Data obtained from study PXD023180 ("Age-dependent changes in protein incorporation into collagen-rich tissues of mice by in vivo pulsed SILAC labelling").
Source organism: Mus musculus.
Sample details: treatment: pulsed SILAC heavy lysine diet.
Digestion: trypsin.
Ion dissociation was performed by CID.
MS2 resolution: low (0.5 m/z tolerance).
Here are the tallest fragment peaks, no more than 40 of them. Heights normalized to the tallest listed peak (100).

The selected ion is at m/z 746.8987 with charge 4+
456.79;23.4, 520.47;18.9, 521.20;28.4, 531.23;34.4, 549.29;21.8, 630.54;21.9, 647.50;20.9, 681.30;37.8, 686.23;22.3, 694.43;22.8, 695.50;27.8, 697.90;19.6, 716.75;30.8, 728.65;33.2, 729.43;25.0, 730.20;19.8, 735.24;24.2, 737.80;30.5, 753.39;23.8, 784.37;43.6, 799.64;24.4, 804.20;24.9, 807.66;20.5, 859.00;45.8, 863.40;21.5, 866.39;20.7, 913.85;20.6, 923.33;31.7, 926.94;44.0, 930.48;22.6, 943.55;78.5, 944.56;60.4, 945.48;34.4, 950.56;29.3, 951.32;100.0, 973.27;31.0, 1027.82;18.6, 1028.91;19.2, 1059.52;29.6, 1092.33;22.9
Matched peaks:
681.30,y6
930.48,y8 +DK[Label:13C(6)]
1059.52,y9 +E
630.54,y11^2 +AE
694.43,y12^2 +Q
866.39,y15^2 +DDL
973.27,y17^2 +TL
647.50,b6
784.37,b7 +H
456.79,b8^2 +Q
863.40,b15^2
799.64,b14^2 or y14-H2O^2
1027.82,b18^2 or y18-H2O^2
Hits:
#1 K[Label:13C(6)]ALQEAHQQTLDDLQAEEDK[Label:13C(6)]VNTLTK[Label:13C(6)] | almost certain, 99%
Mods: a heavy SILAC label on K1, a heavy SILAC label on K20 and a heavy SILAC label on K26
Theoretical neutral mass: 2983.5596 Da
Share of listed intensity explained: 28%
Bonds covered: 10 of 25
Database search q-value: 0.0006